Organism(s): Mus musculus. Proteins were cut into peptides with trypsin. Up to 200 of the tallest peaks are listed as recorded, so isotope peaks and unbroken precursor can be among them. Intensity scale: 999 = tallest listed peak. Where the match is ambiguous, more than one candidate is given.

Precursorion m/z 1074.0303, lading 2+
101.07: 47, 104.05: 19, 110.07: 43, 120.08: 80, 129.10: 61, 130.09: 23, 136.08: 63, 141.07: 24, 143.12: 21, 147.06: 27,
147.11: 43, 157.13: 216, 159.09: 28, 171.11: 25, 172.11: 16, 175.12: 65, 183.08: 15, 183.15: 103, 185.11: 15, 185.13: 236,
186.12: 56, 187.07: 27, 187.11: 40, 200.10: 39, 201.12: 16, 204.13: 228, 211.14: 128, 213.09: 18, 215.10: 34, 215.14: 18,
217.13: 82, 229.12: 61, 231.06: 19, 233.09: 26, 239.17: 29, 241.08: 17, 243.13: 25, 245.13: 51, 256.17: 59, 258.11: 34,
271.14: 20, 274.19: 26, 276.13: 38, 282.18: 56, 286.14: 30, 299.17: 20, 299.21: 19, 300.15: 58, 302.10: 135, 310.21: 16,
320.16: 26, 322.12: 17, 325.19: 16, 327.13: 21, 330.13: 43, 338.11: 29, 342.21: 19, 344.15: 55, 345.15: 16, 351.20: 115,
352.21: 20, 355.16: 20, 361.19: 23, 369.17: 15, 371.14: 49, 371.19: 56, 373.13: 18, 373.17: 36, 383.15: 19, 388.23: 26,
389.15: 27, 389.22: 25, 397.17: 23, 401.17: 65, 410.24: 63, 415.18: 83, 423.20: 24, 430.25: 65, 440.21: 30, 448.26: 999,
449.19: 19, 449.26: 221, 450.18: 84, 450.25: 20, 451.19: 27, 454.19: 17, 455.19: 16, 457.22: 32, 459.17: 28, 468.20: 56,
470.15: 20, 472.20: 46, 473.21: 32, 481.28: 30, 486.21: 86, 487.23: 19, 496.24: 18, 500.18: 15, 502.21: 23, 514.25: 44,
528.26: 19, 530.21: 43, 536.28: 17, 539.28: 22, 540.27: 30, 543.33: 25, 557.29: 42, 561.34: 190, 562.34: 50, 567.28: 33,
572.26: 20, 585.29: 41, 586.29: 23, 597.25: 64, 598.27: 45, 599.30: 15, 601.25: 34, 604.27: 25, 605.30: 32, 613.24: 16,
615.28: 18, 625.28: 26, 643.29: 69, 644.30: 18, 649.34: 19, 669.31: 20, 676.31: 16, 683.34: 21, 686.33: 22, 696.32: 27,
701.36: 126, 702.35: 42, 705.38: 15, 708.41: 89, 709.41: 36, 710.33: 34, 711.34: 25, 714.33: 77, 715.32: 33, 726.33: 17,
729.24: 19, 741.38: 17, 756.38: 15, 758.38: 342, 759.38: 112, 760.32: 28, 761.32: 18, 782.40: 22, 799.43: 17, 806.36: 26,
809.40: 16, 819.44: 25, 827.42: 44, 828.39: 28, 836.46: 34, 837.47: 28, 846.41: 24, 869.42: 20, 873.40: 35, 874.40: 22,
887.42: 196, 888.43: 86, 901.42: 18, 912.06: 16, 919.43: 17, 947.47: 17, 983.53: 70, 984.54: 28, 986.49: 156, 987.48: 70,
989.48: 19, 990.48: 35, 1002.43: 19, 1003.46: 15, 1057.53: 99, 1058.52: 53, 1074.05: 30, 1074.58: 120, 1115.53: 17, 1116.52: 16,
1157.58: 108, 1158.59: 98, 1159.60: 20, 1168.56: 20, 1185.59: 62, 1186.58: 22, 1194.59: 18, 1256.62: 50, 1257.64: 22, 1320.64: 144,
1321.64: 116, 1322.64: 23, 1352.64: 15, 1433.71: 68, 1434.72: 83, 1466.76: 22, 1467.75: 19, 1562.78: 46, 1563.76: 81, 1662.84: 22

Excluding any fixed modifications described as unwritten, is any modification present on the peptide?
Yes, the following: propionamide on C10.

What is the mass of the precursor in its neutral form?
2146.046 Da, where the mass equals 2 times (m/z − 1.00728).

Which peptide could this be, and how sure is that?
ALADDVELYC(+71.04)FQFLPFGK
Assignment confidence: good

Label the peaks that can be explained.
y1: 147.11
y2: 204.13
y3: 351.20
y4: 448.26
y5: 561.34
y6: 708.41
y7: 836.46
y8: 983.53
y9: 1157.58
y10: 1320.64
y12: 1562.78
b2: 185.13
b3: 256.17
b4: 371.19
b5: 486.21
b6: 585.29
b7: 714.33
b8: 827.42
b9: 990.48
y1-H2O: 129.10
y1-NH3: 130.09
y2-H2O: 186.12
y2-NH3: 187.11
y4-H2O: 430.25
y7-NH3: 819.44
b5-H2O: 468.20
b6-H2O: 567.28
b7-H2O: 696.32
b8-H2O: 809.40
a2: 157.13
a6: 557.29
internal-LP-CO: 183.15
internal-AD: 187.07
internal-VE-CO: 201.12
internal-LP: 211.14
internal-DV: 215.10
internal-EL-CO: 215.14
internal-PF-CO: 217.13
internal-VE: 229.12
internal-DD: 231.06
internal-EL: 243.13
internal-PF: 245.13
internal-FQ: 276.13
internal-LAD: 300.15
internal-ADD: 302.10
internal-C(+71.04)F: 322.12
internal-DDV: 330.13
internal-YC(+71.04): 338.11
internal-DVE: 344.15
internal-QFL: 389.22
internal-ADDV: 401.17
internal-LADD: 415.18
internal-FQF: 423.20
internal-C(+71.04)FQ: 450.18
internal-DDVE: 459.17
internal-FQFL: 536.28
internal-C(+71.04)FQF: 597.25
internal-LYC(+71.04)F: 598.27
immonium Q: 101.07
immonium F: 120.08
immonium Y: 136.08
internal-DVE M+1: 345.15
y3 M+1: 352.21
y4 M+1: 449.26
y5 M+1: 562.34
b6 M+1: 586.29
y7 M+1: 837.47
y8 M+1: 984.54
y9 M+1: 1158.59
y10 M+1: 1321.64
y10 M+2: 1322.64

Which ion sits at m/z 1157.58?
Peak m/z 1157.58 -> y9: the last 9 residues (CFQFLPFGK), charge 1+.

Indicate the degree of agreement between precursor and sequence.
theoretical_mz=1074.0295; error=+0.7 ppm.

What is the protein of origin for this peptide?
Carnitine O-palmitoyltransferase 1, muscle isoform (Cpt1b, Q924X2), residues 539 to 556.